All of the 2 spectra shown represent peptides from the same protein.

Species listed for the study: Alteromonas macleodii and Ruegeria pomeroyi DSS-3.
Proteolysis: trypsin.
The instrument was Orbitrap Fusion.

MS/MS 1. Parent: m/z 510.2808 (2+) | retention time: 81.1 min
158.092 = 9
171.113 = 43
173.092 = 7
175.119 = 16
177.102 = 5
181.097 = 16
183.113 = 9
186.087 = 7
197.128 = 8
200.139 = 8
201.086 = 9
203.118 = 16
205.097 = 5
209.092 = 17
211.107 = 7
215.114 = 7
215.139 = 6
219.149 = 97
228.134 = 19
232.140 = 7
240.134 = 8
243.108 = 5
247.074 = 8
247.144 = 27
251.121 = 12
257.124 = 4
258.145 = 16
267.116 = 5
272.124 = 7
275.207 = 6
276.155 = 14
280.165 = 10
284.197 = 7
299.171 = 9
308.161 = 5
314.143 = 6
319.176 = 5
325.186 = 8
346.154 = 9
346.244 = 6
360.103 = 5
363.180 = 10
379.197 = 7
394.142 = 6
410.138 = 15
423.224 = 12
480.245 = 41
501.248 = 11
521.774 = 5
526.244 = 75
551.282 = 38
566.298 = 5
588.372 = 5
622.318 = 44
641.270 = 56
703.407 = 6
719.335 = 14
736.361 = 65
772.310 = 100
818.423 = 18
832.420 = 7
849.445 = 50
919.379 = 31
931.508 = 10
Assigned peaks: 736.361 = y7, 849.445 = y8, 622.318 = y6, 171.113 = b2, 480.245 = y4, 551.282 = y5, 258.145 = y2-H2O, 719.335 = y7-NH3, 276.155 = y2, 423.224 = y3, 299.171 = internal LNA, 284.197 = b3, 832.420 = y8-NH3, 314.143 = internal NAAG, 257.124 = internal NAA
Leading candidate: GILNAAGFEK
Match confidence: high
Likely interfering peptide: VFMDYMGR, charge 2, m/z 509.73; its peaks: 175.119 = y1, 232.140 = y2, 247.144 = b2, 363.180 = y3, 526.244 = y4, 641.270 = y5, 772.310 = y6, 919.379 = y7

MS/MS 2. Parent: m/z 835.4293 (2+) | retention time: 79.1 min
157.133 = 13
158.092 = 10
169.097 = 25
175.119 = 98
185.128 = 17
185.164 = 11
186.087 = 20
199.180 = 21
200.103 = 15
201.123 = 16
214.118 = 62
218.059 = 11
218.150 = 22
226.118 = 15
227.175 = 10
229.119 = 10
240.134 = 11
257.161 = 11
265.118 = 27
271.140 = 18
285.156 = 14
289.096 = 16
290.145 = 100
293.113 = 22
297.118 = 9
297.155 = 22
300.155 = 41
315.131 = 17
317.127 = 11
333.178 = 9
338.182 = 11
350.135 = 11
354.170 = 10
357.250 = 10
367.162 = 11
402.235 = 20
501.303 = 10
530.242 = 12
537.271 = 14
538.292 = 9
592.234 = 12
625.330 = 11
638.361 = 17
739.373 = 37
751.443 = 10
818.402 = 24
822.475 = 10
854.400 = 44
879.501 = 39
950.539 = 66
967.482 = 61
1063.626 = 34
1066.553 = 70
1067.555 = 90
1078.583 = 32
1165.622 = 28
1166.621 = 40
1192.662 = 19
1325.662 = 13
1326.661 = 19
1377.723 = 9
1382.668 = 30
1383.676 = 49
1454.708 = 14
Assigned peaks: 950.539 = y10, 879.501 = y9, 1063.626 = y11, 265.118 = a2, 293.113 = b2, 402.235 = y4, 1192.662 = y12, 638.361 = y6, 350.135 = b3, 822.475 = y8, 751.443 = y7, 501.303 = y5
Leading candidate: YEGQEIAGALHVTGPK
Match confidence: high
Likely interfering peptide: AAAAGC[Carbamidomethyl]VVIDNSSLYR, charge 2, m/z 833.91; its peaks: 175.119 = y1, 214.118 = b3, 285.156 = b4, 338.182 = y2, 625.330 = y5, 739.373 = y6, 854.400 = y7, 967.482 = y8, 1066.553 = y9, 1165.622 = y10, 1382.668 = y12

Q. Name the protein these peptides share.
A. Methyltransferase, FkbM family (SPO0767, Q5LVD5, Ruegeria pomeroyi).

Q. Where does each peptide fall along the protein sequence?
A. YEGQEIAGALHVTGPK (35-50), GILNAAGFEK (204-213).

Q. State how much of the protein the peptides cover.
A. 26 of 230 residues, which is 11%.